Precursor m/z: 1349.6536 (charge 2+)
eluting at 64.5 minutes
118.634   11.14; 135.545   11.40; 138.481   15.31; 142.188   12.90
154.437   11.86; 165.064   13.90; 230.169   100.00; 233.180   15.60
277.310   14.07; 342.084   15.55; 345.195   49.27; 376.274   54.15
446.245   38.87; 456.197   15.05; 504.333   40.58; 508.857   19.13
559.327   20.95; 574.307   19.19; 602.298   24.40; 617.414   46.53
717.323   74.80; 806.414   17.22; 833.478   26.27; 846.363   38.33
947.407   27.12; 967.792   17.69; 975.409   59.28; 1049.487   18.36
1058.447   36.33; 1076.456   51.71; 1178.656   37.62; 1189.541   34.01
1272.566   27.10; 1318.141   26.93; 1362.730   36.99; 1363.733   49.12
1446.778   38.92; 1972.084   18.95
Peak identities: {"y1 +K(+229.16)": 376.274, "y2 +Q": 504.333, "y3 +L": 617.414, "y5 +SE": 833.478, "y8 +PTF": 1178.656, "y10 +PS": 1362.730, "b1 +(+229.16)-D": 345.195, "b3 +QE": 602.298, "b4 +D": 717.323, "b5 +E": 846.363, "b6 +E": 975.409, "b7 +T": 1076.456, "b8 +I": 1189.541, "b7-H2O": 1058.447, "b9-CH4SO": 1272.566, "a3": 574.307, "a6": 947.407, "tag ion": 230.169, "y10 isotope": 1363.733}
Rank 1: (+229.16)-DQEDEETIM(+15.99)PSPTFSELQK(+229.16) 90%
Modifications: a TMT 6/10/11-plex tag on the N-terminus, oxidation on M9 and a TMT 6/10/11-plex tag on K19
Calculated mass: 2697.3097 Da
Explained intensity: 70%
Source protein: Paternally-expressed gene 3 protein (Peg3, Q3URU2)
Order taken from the database: Q2-E3, P10-S11, P12-F14, S15-E16

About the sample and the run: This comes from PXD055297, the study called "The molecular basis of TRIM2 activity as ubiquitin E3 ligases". The study's record names Homo sapiens and Mus musculus. The study identifies ubiquitination substrates of the E3 ligase TRIM2 with ubiquitin-specific proximity labelling and TMT proteomics in transfected HEK293-T cells, maps TMEM106B ubiquitination sites and interactors, and profiles the full proteome of wild type versus TRIM2/TRIM3 double knockout mouse stem cell-derived neurons. Conditions of this sample: method: TMT isobaric labelling, high pH reversed-phase fractionation, nanoLC-MS/MS DDA; fraction: fraction 7. Digestion was done with trypsin. Peptide fragmentation: HCD.